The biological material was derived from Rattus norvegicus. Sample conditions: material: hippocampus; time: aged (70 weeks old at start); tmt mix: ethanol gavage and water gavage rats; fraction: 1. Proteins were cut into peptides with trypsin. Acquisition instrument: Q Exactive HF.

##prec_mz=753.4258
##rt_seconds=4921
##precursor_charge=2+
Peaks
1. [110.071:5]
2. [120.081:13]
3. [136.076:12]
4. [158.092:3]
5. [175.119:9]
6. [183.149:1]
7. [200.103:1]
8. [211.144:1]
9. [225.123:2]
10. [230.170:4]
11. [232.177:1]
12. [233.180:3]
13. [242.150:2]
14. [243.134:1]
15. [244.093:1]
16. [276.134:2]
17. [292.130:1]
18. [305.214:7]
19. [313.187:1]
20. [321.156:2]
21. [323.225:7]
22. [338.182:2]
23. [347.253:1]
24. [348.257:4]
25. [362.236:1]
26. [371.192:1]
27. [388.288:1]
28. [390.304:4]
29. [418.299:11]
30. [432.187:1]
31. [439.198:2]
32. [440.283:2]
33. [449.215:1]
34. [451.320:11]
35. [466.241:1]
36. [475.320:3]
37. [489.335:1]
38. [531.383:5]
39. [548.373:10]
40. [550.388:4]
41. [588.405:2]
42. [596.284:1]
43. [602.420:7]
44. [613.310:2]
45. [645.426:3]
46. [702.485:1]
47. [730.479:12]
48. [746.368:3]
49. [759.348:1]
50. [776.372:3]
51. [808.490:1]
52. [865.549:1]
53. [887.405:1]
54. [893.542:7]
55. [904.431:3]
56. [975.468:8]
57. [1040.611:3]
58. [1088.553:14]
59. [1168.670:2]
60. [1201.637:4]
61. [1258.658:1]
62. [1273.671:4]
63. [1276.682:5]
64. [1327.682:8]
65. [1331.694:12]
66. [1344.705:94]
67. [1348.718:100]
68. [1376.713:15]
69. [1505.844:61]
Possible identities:
* [+304.2071]-LLAQYFQYR | confident
Chemical formula: C66[13C]7H109N15[15N]2O17
Calculated monoisotopic mass: 1504.8363 Da
Error: +0.5 ppm
Share of listed intensity explained: 38%
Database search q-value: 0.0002
Fragment annotation: precursor (1505.844), y8 (1088.553), imm. F (120.081), imm. Y (136.076), b4 (730.479), b1 (418.299), y1 (175.119), y7 (975.468), b3 (602.420), b5 (893.542), intact tag (305.214), b2 (531.383), a1 (390.304), y6 (904.431), y5 (776.372), b6 (1040.611), y1-17 (158.092), y2-17 (321.156), y4 (613.310), int QYF (439.198), y2 (338.182), b7 (1168.670), int LAQ (313.187), y3 (466.241), a5 (865.549), y4-17 (596.284), y3-17 (449.215), a4 (702.485), y5-17 (759.348), y6-17 (887.405)